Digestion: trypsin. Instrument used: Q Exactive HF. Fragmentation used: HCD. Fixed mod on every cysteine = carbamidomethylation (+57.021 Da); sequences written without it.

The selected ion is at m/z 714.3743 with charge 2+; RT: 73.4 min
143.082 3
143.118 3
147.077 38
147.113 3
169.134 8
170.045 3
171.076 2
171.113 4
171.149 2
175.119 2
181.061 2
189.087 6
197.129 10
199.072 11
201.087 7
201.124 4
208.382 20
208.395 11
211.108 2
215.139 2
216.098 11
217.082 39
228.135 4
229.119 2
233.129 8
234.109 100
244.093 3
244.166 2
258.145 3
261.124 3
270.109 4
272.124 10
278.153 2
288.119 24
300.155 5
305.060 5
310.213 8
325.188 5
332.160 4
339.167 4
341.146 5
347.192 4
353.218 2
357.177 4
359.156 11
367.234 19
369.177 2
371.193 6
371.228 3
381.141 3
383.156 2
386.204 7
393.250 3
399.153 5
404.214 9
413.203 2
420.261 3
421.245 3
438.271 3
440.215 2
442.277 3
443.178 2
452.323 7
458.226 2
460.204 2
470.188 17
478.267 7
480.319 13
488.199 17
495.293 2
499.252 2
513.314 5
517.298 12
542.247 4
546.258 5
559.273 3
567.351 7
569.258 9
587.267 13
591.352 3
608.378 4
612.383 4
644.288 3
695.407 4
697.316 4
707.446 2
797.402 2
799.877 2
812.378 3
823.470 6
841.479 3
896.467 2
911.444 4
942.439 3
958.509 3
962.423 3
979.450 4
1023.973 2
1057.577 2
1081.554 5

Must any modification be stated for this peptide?
Nope.

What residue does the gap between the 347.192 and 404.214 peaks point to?
It works out to 57.022, which fits glycine (G) (residue mass 57.021).

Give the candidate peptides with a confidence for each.
SEAAEVQPVIGISQ
Reliability: secure

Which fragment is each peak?
234.11 y2+; 217.08 b2+; 147.08 y1+; 288.12 b3+; 367.23 int(PVIG); 488.20 b5+; 470.19 b5-H2O+; 480.32 int(PVIGI); 587.27 b6+; 517.30 y5+; 199.07 b2-H2O+; 359.16 b4+; 216.10 y2-H2O+; 272.12 int(EAA); 197.13 int(PV); 404.21 y4+; 569.26 b6-H2O+; 169.13 int(PV-CO); 310.21 int(PVI); 201.09 int(EA); 567.35 int(PVIGIS); 386.20 y4-H2O+; 823.47 y8-H2O+; 371.19 int(AAEV); 189.09 a2+; 1081.55 b11+; 325.19 int(VQP); 341.15 b4-H2O+; 300.16 int(AEV); 228.14 int(VQ); 911.44 b9+; 357.18 int(EVQ); 697.32 b7-H2O+; 201.12 int(IS); 270.11 b3-H2O+; 347.19 y3+; 339.17 int(EVQ-H2O); 695.41 y7-H2O+; 171.11 int(IG); 143.08 int(AA); 371.23 int(IGIS); 841.48 y8+; 258.15 int(GIS); 559.27 a6+; 143.12 int(IG-CO); 438.27 int(QPVI); 812.38 b8+; 460.20 a5+; 211.11 int(EV-H2O); 229.12 int(EV)

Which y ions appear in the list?
y1, y2, y3, y4, y5 and y8.